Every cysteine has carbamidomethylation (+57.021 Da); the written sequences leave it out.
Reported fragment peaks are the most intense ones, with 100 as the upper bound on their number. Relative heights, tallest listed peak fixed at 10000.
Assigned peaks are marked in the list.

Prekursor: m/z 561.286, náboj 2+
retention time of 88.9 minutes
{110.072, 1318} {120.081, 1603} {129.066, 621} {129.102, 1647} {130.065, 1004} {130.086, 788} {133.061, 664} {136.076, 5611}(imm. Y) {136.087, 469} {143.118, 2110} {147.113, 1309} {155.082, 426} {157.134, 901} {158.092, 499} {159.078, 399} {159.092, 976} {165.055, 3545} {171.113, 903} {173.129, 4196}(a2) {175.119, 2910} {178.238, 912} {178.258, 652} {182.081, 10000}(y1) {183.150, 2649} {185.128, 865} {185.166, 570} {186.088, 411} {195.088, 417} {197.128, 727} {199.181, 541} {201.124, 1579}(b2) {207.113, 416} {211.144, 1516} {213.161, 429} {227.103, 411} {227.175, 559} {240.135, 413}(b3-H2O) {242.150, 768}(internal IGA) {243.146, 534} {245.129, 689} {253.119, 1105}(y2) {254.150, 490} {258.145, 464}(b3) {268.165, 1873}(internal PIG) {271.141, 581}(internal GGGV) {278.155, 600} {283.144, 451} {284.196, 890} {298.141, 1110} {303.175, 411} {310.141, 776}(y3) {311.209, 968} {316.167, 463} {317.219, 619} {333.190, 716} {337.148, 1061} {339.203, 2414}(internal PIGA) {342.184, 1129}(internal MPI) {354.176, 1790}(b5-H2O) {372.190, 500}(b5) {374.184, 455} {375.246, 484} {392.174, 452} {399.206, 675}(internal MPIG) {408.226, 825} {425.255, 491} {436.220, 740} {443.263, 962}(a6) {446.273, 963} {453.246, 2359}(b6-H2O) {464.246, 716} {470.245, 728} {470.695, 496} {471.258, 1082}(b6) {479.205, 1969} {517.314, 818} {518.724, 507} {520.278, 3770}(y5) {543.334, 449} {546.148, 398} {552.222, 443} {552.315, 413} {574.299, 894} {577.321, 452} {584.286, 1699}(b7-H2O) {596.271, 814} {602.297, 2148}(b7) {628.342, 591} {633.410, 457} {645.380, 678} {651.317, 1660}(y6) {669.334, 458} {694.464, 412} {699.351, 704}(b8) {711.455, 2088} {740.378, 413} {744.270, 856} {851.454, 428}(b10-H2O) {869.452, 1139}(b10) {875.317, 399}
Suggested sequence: SLGGGVMPIGAY 99%
Modified residues: none; Elemental formula: C50H80N12O15S; Monoisotopic mass: 1120.5587 Da; Backbone bonds with an ion: 9 of 11; Stretches of unproven order: S1-L2

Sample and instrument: The material is from Moorella thermoacetica ATCC 39073. Sample details: strain: ATCC 39073. The peptides result from digestion with trypsin. The peptide ions were fragmented by HCD; the mass spectrometer was Orbitrap Fusion Lumos.